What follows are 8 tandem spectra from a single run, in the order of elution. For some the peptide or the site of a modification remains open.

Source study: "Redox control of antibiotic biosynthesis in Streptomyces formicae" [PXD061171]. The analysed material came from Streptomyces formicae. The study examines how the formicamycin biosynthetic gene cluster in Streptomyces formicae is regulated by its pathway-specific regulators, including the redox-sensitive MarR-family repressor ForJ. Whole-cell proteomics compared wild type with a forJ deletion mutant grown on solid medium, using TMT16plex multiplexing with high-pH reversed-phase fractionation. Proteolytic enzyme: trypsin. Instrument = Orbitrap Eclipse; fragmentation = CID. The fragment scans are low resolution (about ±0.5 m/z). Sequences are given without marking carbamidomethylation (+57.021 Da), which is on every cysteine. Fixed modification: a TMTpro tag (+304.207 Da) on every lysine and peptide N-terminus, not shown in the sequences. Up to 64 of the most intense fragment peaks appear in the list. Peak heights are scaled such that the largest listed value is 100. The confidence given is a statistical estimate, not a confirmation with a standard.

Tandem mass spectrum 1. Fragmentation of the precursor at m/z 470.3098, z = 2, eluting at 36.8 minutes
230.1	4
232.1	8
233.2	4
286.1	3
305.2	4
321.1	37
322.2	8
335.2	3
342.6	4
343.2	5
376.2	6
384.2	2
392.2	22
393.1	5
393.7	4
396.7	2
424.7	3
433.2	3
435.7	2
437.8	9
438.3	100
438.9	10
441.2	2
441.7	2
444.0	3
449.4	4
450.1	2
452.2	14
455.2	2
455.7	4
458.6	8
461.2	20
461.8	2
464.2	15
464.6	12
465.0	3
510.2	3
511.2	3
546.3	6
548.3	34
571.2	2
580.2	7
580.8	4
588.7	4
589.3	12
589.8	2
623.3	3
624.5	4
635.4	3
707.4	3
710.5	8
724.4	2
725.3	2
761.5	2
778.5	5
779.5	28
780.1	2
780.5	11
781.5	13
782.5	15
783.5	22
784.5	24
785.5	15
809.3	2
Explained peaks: no ion series assigned
Candidate sequences: no reliable match

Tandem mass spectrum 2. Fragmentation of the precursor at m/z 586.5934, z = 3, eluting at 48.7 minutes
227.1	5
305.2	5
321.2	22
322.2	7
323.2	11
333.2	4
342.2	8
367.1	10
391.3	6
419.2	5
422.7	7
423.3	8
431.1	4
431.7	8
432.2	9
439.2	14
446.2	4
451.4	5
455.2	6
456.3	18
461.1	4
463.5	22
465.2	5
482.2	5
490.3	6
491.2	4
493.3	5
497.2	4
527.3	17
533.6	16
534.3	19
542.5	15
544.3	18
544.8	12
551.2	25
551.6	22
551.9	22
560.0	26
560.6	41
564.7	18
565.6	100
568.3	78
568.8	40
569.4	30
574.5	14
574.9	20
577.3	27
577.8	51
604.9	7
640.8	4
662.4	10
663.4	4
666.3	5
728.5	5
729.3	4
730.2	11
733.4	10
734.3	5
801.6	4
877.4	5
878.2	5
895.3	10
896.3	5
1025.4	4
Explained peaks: no ion series assigned
Candidate sequences: no confident match

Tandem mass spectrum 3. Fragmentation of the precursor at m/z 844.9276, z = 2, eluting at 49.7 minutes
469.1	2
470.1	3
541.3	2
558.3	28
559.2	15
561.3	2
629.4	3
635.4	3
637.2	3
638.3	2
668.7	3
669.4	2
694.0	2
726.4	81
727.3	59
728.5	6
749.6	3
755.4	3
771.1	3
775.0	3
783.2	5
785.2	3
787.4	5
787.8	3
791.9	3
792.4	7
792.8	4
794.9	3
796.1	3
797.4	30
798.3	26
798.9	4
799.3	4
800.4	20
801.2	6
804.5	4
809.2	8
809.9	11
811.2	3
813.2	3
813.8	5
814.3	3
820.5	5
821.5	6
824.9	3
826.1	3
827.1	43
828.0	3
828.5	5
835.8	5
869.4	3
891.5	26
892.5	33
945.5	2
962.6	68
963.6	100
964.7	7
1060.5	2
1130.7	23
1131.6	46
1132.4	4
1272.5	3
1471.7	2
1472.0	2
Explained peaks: no ion series assigned
Candidate sequences: none found

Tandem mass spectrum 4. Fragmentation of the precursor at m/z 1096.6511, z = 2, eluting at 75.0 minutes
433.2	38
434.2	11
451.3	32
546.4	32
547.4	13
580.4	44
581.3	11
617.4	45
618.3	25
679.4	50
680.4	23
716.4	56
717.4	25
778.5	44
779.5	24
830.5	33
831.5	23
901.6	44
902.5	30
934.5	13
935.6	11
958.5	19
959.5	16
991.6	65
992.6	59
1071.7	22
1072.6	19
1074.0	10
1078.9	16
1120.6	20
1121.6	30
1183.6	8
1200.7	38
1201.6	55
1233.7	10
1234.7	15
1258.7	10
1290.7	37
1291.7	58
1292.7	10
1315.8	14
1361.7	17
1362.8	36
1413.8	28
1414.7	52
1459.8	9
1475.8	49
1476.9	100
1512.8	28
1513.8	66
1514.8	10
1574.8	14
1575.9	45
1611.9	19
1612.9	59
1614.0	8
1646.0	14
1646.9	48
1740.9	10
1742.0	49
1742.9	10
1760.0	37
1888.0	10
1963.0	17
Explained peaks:
451.3: y1 +K
580.4: y2 +E
679.4: y3 +V
778.5: y4 +V
934.5: y6 +GV
991.6: y7 +G
1120.6: y8 +E
1233.7: y9 +L
1290.7: y10 +G
1361.7: y11 +A
1475.8: y12 +N
1574.8: y13 +V
1646.0: y14 +A
433.2: b1 +Q
546.4: b2 +I
617.4: b3 +A
716.4: b4 +V
830.5: b5 +N
901.6: b6 +A
958.5: b7 +G
1071.7: b8 +L
1200.7: b9 +E
1413.8: b12 +GGV
1512.8: b13 +V
1611.9: b14 +V
1740.9: b15 +E
1183.6: b9-NH3
434.2: b1 isotope
547.4: b2 isotope
581.3: y2 isotope
680.4: y3 isotope
717.4: b4 isotope
779.5: y4 isotope
902.5: b6 isotope
1072.6: b8 isotope
Candidate sequences:
- QIAVNAGLEGGVVVEK selected as M+1 (fairly high)

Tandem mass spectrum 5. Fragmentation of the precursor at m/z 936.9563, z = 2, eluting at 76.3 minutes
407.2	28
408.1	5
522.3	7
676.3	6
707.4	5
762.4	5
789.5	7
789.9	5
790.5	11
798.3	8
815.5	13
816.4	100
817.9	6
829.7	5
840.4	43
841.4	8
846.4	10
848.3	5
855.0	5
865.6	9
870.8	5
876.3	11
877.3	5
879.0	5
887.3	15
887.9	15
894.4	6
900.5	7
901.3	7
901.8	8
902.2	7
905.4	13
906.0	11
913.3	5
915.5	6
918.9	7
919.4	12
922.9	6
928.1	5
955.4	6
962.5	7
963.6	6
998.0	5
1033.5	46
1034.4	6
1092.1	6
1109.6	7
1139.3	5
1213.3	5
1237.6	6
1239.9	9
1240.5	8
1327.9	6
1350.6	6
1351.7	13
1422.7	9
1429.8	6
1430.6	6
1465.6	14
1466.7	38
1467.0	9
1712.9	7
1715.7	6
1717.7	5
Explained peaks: no ion series assigned
Candidate sequences: unknown

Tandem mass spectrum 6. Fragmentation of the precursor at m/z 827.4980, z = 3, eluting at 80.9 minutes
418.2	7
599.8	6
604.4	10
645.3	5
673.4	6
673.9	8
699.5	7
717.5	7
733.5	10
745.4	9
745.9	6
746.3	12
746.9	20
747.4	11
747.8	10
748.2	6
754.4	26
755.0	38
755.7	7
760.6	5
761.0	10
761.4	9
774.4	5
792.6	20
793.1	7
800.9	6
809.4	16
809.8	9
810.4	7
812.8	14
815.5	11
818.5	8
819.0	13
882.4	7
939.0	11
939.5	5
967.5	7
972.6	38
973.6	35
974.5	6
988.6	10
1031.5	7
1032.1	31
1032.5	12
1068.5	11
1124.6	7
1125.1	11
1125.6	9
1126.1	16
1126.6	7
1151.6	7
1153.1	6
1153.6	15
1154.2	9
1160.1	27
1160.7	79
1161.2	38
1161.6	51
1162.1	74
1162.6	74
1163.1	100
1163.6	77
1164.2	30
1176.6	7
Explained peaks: no ion series assigned
Candidate sequences: no reliable match

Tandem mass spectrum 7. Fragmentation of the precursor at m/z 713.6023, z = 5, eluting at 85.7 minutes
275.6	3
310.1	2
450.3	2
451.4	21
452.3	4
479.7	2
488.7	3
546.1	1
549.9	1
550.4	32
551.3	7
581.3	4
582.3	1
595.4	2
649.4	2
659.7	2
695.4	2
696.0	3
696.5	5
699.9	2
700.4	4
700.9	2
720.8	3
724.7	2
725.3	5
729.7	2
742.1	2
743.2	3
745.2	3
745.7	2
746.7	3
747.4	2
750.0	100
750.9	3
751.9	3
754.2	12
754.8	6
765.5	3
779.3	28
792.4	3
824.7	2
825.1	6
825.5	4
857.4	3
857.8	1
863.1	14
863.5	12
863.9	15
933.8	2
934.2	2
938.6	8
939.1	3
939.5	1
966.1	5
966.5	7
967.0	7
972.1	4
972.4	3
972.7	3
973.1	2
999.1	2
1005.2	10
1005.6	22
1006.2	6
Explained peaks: no ion series assigned
Candidate sequences: unassigned

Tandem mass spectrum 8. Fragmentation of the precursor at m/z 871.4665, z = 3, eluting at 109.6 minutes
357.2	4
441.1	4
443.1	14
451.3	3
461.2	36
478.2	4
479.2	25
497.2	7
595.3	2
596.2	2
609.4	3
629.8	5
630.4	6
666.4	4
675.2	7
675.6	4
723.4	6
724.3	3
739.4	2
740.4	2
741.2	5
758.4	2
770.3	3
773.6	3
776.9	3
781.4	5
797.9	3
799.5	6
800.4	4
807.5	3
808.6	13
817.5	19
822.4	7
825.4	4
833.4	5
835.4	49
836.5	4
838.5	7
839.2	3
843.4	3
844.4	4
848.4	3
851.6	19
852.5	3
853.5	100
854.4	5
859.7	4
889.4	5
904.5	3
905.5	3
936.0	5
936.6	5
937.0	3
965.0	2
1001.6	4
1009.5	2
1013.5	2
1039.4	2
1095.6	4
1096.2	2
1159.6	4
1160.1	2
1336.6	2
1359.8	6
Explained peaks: no ion series assigned
Candidate sequences: none found